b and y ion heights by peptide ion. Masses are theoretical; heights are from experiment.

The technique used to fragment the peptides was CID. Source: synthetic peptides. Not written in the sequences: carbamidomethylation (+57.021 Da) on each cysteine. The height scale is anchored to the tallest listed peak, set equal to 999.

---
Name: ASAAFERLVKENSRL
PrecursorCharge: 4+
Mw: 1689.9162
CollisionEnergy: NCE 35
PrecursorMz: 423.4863
peak_list:
  132.102: 1  # y1
  159.076: 30  # b2
  188.121: 1  # y3++
  230.114: 3  # b3
  245.143: 1  # y4++
  249.477: 1  # y6+++
  282.500: 1  # y7+++
  288.203: 1  # y2
  301.151: 3  # b4
  309.664: 1  # y5++
  320.194: 1  # y8+++
  358.542: 1  # b10+++
  367.185: 3  # b7++
  372.228: 5  # y9+++
  373.711: 2  # y6++
  375.235: 1  # y3
  401.556: 1  # b11+++
  415.242: 19  # y10+++
  439.570: 1  # b12+++
  448.219: 1  # b5
  464.265: 61  # y11+++
  473.261: 1  # b9++
  479.788: 3  # y8++
  487.944: 171  # y12+++
  511.623: 999  # y13+++
  520.615: 3  # b14+++
  537.309: 1  # b10++
  540.634: 368  # y14+++
  557.838: 3  # y9++
  577.262: 1  # b6
  618.321: 3  # y5
  622.359: 1  # y10++
  695.894: 3  # y11++
  731.412: 1  # y12++
  733.363: 1  # b7
  746.416: 1  # y6
  766.931: 1  # y13++
  810.447: 1  # y14++
  845.484: 1  # y7
  945.515: 1  # b9

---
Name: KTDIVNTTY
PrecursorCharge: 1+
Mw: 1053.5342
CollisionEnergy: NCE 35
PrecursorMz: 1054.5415
peak_list:
  345.177: 34  # b3
  384.177: 26  # y3
  458.261: 140  # b4
  498.219: 33  # y4
  557.329: 597  # b5
  597.288: 43  # y5
  671.372: 258  # b6
  710.372: 115  # y6
  772.420: 472  # b7
  825.399: 9  # y7
  873.468: 999  # b8
  926.447: 23  # y8

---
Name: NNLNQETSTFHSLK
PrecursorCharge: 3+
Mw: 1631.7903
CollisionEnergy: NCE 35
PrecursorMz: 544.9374
peak_list:
  174.118: 1  # y3++
  229.093: 87  # b2
  242.648: 5  # y4++
  260.197: 3  # y2
  316.182: 6  # y5++
  342.177: 76  # b3
  347.229: 13  # y3
  366.706: 12  # y6++
  410.222: 23  # y7++
  456.220: 16  # b4
  460.745: 52  # y8++
  484.288: 27  # y4
  525.267: 59  # y9++
  584.279: 4  # b5
  589.296: 104  # y10++
  631.356: 14  # y5
  643.792: 9  # b11++
  646.318: 572  # y11++
  687.308: 13  # b12++
  702.859: 999  # y12++
  713.321: 11  # b6
  732.404: 32  # y6
  743.850: 21  # b13++
  759.881: 136  # y13++
  814.369: 4  # b7
  819.436: 20  # y7
  901.401: 1  # b8
  920.484: 10  # y8
  1049.526: 6  # y9

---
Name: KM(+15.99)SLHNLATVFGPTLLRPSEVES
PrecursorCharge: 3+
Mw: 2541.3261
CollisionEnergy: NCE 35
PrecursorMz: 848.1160
peak_list:
  276.138: 2  # b2
  307.160: 2  # b5++
  334.161: 14  # y3
  363.170: 6  # b3
  364.181: 8  # b6++
  402.198: 3  # y7++
  420.723: 18  # b7++
  456.242: 24  # b8++
  463.203: 10  # y4
  476.254: 10  # b4
  506.766: 24  # b9++
  515.282: 16  # y9++
  550.235: 17  # y5
  556.300: 104  # b10++
  613.313: 30  # b5
  614.333: 113  # y11++
  629.834: 197  # b11++
  642.843: 46  # y12++
  647.288: 291  # y6
  658.345: 185  # b12++
  716.378: 66  # y13++
  727.356: 55  # b6
  757.395: 54  # b14++
  803.389: 183  # y7
  813.937: 198  # b15++
  816.436: 52  # y15++
  840.440: 20  # b7
  870.479: 207  # b16++
  908.496: 2  # y17++
  911.477: 23  # b8
  916.473: 184  # y8
  948.530: 999  # b17++
  965.518: 39  # y18++
  1012.524: 20  # b9
  1029.557: 29  # y9
  1034.047: 4  # y19++
  1090.589: 11  # y20++
  1105.094: 222  # b20++
  1111.593: 69  # b10
  1130.605: 14  # y10
  1134.105: 11  # y21++
  1154.628: 350  # b21++
  1207.623: 26  # y22++
  1227.658: 127  # y11
  1258.661: 37  # b11
  1284.679: 135  # y12
  1315.683: 67  # b12
  1412.735: 2  # b13
  1431.748: 74  # y13
  1530.816: 4  # y14
  1631.864: 2  # y15
  1702.901: 1  # y16
  1739.951: 1  # b16